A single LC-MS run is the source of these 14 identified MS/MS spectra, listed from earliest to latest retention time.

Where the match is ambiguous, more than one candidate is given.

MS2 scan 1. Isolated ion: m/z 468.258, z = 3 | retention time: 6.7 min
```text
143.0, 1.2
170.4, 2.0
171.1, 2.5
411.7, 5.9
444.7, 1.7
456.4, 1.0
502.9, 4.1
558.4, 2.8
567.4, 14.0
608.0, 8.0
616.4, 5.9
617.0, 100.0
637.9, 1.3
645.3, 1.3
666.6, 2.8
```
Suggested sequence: AVVETEKEANKGK - 90%
Matched intensity: 91% | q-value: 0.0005 | Order not shown by the fragments: T5-K13
Matched peaks:
171.1	b2
411.7	y11+++
502.9	y9++
558.4	y10-H2O++
567.4	y10++
608.0	y11-H2O++
617.0	y11++
666.6	y12++

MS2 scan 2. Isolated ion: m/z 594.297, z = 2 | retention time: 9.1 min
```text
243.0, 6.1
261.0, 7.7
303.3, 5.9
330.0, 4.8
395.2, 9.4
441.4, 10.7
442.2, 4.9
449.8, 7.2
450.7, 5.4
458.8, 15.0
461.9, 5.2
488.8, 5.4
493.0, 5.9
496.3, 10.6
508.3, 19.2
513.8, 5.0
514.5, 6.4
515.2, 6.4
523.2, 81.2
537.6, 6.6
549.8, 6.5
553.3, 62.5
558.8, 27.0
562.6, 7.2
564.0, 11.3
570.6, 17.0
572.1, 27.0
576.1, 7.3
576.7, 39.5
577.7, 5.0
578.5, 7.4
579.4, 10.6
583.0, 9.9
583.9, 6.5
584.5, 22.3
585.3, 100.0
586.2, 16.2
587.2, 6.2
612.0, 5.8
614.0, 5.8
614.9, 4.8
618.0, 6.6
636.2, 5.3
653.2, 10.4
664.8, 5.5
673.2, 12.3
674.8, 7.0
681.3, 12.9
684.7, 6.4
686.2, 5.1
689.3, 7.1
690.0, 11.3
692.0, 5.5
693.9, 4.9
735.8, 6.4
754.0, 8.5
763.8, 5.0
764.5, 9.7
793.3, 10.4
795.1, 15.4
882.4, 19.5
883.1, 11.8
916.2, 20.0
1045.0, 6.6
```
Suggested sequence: AAYSNKGTYGR - 99%
Matched intensity: 39% | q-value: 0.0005 | Order not shown by the fragments: S4-N5, Y9-R11
Matched peaks:
395.2	y3
496.3	y4
523.2	y9++
553.3	y5
558.8	y10++
585.3	p-H2O++
681.3	y6
793.3	b8
882.4	y8

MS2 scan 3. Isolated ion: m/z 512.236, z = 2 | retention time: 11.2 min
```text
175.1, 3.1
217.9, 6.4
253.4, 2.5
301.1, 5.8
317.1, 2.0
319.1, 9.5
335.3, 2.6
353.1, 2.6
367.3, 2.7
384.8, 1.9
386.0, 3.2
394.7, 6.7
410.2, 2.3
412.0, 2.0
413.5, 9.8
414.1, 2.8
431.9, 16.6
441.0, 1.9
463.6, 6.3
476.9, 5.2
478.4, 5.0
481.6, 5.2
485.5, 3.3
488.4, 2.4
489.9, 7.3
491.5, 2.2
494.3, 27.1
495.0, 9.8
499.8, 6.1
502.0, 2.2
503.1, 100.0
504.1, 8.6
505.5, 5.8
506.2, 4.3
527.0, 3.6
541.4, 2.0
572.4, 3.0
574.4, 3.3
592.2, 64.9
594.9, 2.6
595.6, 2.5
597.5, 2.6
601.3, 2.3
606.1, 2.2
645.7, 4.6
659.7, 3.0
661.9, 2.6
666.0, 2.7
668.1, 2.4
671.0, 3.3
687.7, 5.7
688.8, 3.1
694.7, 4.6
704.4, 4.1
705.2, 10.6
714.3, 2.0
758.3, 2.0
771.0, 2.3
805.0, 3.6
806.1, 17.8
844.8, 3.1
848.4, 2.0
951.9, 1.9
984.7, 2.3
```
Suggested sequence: C(cam)GTLPC(cam)STK - 99%
Matched intensity: 51% | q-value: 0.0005 | Order not shown by the fragments: C1-G2, P5-K9
Matched peaks:
217.9	b2
301.1	b3-H2O
319.1	b3
414.1	b4-H2O
431.9	b4
503.1	p-H2O++
592.2	y5
705.2	y6
806.1	y7

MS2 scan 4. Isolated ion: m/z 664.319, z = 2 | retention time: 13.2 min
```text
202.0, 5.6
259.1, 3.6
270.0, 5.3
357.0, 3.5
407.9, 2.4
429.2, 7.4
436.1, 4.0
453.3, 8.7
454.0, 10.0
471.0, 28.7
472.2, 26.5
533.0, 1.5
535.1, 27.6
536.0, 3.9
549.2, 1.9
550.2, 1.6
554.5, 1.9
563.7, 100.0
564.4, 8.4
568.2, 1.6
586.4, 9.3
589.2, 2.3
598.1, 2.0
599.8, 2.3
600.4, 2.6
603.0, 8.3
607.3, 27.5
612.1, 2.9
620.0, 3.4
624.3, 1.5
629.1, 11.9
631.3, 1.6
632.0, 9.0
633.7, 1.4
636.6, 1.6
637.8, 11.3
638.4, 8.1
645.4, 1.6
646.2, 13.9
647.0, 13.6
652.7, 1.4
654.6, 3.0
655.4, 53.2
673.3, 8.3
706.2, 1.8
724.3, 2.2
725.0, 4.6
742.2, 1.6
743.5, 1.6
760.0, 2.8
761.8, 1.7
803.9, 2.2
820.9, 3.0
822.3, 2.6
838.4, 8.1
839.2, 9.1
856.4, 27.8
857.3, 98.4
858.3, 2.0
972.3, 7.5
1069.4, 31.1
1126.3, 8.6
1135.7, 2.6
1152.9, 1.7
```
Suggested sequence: NSGPDPSSNPSLR - 99%
Matched intensity: 73% | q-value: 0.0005 | Order not shown by the fragments: P6-S7, P10-R13
Matched peaks:
202.0	b2
259.1	b3
270.0	y2-H2O
429.2	y8++
453.3	b5-H2O
454.0	b5-NH3
471.0	b5
535.1	y10++
563.7	y11++
586.4	y5
607.3	y12++
655.4	p-H2O++
673.3	y6
724.3	b8-H2O
725.0	b8-NH3
838.4	b9-H2O
839.2	b9-NH3
856.4	b9
857.3	y8
858.3	y8 M+1
972.3	y9
1069.4	y10
1126.3	y11

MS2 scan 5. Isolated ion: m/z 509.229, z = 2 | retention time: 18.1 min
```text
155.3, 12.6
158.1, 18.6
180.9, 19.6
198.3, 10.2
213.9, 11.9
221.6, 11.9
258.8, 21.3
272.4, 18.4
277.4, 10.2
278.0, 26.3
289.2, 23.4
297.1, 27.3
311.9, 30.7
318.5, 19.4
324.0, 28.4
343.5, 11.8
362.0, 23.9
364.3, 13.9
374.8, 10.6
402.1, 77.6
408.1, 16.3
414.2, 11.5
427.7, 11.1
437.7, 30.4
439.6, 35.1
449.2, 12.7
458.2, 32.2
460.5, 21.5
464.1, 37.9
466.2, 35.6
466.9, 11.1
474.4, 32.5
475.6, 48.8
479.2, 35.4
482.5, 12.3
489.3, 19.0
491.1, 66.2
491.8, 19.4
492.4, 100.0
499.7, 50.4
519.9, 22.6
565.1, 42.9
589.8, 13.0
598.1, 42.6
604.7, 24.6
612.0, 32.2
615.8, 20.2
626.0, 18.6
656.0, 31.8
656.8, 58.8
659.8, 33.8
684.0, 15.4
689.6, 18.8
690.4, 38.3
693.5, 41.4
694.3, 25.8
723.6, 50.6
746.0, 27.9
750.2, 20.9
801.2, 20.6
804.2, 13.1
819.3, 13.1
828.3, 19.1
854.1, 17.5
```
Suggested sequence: YC(cam)EYLNR - 90%
Matched intensity: 14% | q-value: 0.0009 | Order not shown by the fragments: N6-R7
Matched peaks:
289.2	y2
324.0	b2
402.1	y3
427.7	y6++
565.1	y4
598.1	b4-H2O
854.1	y6

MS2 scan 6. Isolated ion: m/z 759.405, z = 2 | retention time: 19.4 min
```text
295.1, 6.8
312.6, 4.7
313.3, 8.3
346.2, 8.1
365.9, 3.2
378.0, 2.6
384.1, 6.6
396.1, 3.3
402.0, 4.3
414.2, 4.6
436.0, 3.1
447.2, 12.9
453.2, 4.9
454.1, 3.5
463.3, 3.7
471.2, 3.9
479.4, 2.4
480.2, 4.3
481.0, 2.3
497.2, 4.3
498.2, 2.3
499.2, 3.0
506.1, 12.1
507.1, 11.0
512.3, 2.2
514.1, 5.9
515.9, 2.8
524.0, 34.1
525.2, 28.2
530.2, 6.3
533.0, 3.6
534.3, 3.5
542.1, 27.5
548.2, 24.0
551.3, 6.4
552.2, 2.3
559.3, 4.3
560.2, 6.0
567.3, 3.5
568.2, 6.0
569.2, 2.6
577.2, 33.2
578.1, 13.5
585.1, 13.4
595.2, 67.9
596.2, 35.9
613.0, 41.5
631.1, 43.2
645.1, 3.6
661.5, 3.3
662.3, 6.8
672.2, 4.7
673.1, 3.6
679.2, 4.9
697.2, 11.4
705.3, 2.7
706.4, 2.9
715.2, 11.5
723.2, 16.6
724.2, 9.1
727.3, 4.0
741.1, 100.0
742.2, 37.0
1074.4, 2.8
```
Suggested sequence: VSEKDGVM(ox)EIPAVK - 90%
Matched intensity: 8% | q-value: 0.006 | Order not shown by the fragments: V1-K4, G6-V7, M8-I10, P11-K14
Matched peaks:
414.2	y4
542.1	b5-NH3
559.3	b5
697.2	b7-H2O
715.2	b7
1074.4	y10

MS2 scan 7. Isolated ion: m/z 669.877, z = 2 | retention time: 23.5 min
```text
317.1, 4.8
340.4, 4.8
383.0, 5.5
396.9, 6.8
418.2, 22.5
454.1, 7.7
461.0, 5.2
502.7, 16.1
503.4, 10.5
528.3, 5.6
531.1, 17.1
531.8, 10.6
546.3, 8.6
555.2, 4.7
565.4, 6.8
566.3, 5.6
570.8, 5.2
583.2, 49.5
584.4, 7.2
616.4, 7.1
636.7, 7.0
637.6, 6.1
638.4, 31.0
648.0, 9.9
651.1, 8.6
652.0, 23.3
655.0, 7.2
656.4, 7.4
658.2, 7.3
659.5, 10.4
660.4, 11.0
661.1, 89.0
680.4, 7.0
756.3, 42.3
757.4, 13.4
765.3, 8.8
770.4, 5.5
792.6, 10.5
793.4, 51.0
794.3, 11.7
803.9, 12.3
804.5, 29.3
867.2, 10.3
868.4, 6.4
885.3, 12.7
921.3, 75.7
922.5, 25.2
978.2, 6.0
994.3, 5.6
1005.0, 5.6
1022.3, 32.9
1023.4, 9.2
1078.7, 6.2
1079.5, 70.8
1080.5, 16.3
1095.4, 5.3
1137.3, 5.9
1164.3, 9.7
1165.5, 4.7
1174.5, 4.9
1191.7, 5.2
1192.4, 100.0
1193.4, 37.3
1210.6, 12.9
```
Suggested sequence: (pyro)-QSVREPLQTGLK - 99%
Matched intensity: 68% | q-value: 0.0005 | Order not shown by the fragments: Q1-S2, V3-R4
Matched peaks:
317.1	y3
418.2	y4
454.1	b4
528.3	y5-H2O
546.3	y5
555.2	a5
570.8	y10++
583.2	b5
584.4	b5 M+1
661.1	p-H2O++
680.4	b6
756.3	y7
757.4	y7 M+1
765.3	a7
793.4	b7
794.3	b7 M+1
885.3	y8
921.3	b8
922.5	b8 M+1
1022.3	b9
1023.4	b9 M+1
1079.5	b10
1080.5	b10 M+1
1174.5	b11-H2O
1192.4	b11
1193.4	b11 M+1
1210.6	y11-NH3

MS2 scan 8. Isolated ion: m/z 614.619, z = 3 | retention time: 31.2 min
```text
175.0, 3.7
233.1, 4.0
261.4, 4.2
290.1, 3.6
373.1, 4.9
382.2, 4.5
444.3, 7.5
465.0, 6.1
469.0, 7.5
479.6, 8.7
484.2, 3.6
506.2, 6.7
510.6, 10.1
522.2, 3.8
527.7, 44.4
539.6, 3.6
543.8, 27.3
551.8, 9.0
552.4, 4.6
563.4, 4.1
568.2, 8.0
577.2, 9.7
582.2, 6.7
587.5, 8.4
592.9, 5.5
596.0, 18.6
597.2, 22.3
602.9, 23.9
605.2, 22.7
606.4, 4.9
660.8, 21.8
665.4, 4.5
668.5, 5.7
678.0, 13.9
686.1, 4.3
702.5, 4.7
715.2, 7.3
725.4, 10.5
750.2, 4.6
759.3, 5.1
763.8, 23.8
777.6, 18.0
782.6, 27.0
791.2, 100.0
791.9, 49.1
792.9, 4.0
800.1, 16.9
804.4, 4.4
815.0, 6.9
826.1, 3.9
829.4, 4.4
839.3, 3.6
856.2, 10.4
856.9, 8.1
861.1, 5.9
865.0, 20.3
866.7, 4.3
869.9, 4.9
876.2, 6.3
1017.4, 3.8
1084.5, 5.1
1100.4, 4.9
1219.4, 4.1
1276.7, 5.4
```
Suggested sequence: LFNM(ox)TNFAHDESIMR - 99%
Matched intensity: 41% | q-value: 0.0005 | Order not shown by the fragments: N3-M4, T5-F7, D10-E11, S12-M14
Matched peaks:
175.0	y1
233.1	a2
444.3	y7++
479.6	y8++
506.2	y4
522.2	b4
527.7	y13+++
577.2	y14+++
605.2	b5-H2O
606.4	b5-H2O M+1
660.8	y11++
725.4	y12-H2O++
750.2	y6
782.6	y13-H2O++
791.2	y13++
865.0	y14++

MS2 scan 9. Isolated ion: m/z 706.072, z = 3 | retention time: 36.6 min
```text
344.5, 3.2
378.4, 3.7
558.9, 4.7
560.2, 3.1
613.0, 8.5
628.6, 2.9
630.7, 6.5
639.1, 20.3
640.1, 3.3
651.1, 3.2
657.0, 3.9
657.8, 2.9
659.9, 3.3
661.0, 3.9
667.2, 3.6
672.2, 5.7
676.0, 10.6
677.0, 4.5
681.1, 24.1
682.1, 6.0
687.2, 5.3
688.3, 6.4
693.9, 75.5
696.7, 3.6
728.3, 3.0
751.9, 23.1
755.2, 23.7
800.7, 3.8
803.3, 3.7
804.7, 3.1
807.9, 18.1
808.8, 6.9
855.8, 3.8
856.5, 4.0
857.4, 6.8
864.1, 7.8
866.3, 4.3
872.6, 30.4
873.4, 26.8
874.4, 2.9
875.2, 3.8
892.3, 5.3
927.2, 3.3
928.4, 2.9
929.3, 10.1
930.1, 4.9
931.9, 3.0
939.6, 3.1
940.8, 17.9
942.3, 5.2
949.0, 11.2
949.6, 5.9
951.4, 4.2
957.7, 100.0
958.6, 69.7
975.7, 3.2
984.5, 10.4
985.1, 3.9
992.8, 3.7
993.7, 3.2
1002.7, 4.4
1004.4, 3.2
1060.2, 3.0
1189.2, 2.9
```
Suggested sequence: LTAVIYGKDVEATPVLLDAK - 99%
Matched intensity: 8% | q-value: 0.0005 | Order not shown by the fragments: L1-A12, P14-K20
Matched peaks:
681.1	b13++
755.2	y7
856.5	y8

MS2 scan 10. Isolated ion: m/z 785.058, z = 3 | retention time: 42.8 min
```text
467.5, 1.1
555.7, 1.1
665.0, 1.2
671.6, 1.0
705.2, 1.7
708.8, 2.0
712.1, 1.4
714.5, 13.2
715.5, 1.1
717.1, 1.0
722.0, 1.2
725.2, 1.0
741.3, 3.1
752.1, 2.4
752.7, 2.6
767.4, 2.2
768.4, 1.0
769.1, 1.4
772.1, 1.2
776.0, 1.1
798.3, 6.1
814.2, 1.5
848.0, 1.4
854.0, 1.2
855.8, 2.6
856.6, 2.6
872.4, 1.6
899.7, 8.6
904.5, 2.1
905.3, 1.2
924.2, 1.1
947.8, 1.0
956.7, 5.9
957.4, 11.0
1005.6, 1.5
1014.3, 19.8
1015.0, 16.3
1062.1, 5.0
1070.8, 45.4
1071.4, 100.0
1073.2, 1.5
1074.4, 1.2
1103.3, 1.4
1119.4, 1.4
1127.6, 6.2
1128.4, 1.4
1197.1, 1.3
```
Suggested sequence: VLLDDSDNSPGFKFNEWELK - 90%
Matched intensity: 60% | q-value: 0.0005 | Order not shown by the fragments: N8-K20
Matched peaks:
714.5	y18+++
752.1	y19+++
798.3	y13++
855.8	y14++
899.7	y15++
957.4	y16++
1014.3	y17++
1062.1	y18-H2O++
1071.4	y18++
1127.6	y19++

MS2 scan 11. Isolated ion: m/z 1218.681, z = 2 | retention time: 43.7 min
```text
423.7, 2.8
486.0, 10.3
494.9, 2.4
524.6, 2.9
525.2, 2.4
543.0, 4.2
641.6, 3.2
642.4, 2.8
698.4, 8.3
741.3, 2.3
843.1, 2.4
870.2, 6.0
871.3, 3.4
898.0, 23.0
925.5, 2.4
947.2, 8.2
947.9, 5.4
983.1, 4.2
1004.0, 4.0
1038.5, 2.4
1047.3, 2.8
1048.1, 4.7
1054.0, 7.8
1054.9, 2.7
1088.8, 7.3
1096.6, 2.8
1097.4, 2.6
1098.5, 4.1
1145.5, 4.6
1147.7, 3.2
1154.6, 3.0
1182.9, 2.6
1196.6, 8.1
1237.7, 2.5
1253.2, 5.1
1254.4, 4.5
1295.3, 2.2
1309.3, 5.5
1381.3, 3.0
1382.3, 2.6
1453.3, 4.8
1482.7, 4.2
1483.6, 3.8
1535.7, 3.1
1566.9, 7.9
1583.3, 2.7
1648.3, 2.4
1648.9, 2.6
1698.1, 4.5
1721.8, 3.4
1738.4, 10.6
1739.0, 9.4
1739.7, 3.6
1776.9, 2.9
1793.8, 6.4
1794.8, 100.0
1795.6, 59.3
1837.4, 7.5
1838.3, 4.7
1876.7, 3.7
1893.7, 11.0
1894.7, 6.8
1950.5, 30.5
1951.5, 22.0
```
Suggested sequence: AAAESIVPNTTGAAKAIGDVLPELK - 99%
Matched intensity: 53% | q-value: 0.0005 | Order not shown by the fragments: A3-S5, P8-T10, T11-D19, V20-L21, P22-K25
Matched peaks:
486.0	y4
525.2	b6-H2O
543.0	b6
642.4	b7
698.4	y6
898.0	y18++
947.2	y19++
1004.0	y20++
1147.7	y23++
1482.7	y15
1483.6	y15 M+1
1721.8	b19-NH3
1739.0	b19
1776.9	y18-H2O
1794.8	y18
1795.6	y18 M+1
1893.7	y19
1894.7	y19 M+1

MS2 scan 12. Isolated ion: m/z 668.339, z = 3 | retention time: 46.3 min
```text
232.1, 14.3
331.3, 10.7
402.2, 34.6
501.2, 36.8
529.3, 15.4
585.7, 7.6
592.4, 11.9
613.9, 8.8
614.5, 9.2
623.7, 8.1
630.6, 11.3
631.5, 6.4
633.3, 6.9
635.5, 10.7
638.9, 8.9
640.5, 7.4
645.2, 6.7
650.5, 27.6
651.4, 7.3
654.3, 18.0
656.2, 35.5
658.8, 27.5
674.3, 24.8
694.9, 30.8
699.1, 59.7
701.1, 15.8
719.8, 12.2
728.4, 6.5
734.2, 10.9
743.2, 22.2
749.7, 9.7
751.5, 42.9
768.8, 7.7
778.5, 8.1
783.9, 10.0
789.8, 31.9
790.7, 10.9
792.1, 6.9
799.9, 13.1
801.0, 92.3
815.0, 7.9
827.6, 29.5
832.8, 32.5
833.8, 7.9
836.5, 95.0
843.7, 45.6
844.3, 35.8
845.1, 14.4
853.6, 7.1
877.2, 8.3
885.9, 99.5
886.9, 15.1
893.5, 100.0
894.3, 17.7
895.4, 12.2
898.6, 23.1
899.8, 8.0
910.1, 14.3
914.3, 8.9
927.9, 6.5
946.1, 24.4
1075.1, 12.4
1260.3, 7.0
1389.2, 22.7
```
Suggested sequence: TSTDAEEVLENAELVAVGR - 99%
Matched intensity: 47% | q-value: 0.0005 | Order not shown by the fragments: T1-D4, A5-E7, N11-A12, G18-R19
Matched peaks:
232.1	y2
402.2	y4
501.2	y5
529.3	y10++ or b10-H2O++
585.7	y11++
630.6	b12++
635.5	y12++
694.9	b13++
734.2	b7
743.2	y7
751.5	b14++
792.1	b15-H2O++
799.9	y15++
801.0	b15++
815.0	b8-H2O
827.6	b16-H2O++
836.5	b16++
877.2	b17-H2O++
885.9	b17++
946.1	b9
1075.1	b10
1260.3	b12
1389.2	b13

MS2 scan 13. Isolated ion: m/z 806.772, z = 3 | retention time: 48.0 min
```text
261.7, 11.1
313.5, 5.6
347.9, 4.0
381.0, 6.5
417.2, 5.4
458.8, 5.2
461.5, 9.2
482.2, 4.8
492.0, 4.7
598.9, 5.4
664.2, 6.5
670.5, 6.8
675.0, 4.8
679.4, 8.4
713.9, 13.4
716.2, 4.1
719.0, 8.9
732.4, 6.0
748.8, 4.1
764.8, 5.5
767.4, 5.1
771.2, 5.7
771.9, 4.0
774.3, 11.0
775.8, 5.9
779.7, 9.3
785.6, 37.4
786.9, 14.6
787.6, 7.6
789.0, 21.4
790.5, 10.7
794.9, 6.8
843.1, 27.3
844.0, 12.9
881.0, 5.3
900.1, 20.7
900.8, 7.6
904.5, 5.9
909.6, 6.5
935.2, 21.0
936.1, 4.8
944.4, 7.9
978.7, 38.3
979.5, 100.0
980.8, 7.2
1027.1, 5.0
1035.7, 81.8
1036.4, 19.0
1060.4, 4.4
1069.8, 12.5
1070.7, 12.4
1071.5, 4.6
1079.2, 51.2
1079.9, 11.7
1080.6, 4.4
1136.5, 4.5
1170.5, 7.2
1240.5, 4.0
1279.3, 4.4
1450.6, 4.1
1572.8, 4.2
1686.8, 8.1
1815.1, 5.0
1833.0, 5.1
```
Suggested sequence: M(ox)NSISAILNLTEDETALKPLTK - 90%
Matched intensity: 41% | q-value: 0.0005 | Order not shown by the fragments: M1-N2, N9-E14, T15-L17, K18-K22
Matched peaks:
713.9	y20-H2O+++
774.3	b14++
786.9	y14++
900.1	y16++
935.2	y17++
979.5	y18++
1035.7	y19++
1079.2	y20++
1572.8	y14
1833.0	b17

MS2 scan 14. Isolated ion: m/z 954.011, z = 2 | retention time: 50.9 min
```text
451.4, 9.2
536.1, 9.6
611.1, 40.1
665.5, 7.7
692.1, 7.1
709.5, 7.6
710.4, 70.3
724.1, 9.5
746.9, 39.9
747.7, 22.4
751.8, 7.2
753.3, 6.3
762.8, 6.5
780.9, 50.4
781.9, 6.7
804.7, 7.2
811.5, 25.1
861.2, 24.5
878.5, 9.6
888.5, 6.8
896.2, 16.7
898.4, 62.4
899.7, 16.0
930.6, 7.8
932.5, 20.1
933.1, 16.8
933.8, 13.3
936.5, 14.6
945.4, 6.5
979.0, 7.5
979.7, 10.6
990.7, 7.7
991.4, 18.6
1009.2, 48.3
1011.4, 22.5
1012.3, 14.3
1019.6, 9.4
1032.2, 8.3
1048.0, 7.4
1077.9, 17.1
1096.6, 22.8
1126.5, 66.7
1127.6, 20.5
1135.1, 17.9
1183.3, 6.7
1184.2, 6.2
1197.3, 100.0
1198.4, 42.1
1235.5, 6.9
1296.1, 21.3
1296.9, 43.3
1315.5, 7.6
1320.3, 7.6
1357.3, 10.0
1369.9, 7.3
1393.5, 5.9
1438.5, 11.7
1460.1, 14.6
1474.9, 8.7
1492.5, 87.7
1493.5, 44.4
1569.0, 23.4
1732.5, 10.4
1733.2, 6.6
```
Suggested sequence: VSLDPVVADISSLC(cam)LYR - 99%
Matched intensity: 62% | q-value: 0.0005 | Order not shown by the fragments: V1-S2, P5-V7, L13-C14, L15-R17
Matched peaks:
451.4	y3
611.1	y4 or b6
692.1	b7-H2O
710.4	b7
724.1	y5
746.9	y13++
753.3	a8
804.7	y14++
811.5	y6
861.2	y15++
878.5	b9-H2O
896.2	b9
898.4	y7
991.4	b10-H2O
1011.4	y8
1012.3	y8 M+1
1096.6	b11
1126.5	y9
1127.6	y9 M+1
1197.3	y10
1198.4	y10 M+1
1296.9	y11 or b13
1438.5	b14-H2O
1492.5	y13
1493.5	y13 M+1

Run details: In terms of species, the sample is from Trichococcus patagoniensis. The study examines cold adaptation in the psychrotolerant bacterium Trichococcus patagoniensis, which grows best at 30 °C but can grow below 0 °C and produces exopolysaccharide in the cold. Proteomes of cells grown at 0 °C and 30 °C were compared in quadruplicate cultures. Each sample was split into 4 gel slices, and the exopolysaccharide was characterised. Sample conditions: strain: DSM 18806T; material: cells; treatment: growth at 0 °C; extract: French press lysate, in-gel tryptic digest; fraction: gel slice c. The peptides result from digestion with trypsin. Which instrument and fragmentation? LTQ Orbitrap and CID. Fragment m/z values are accurate only to about 0.5.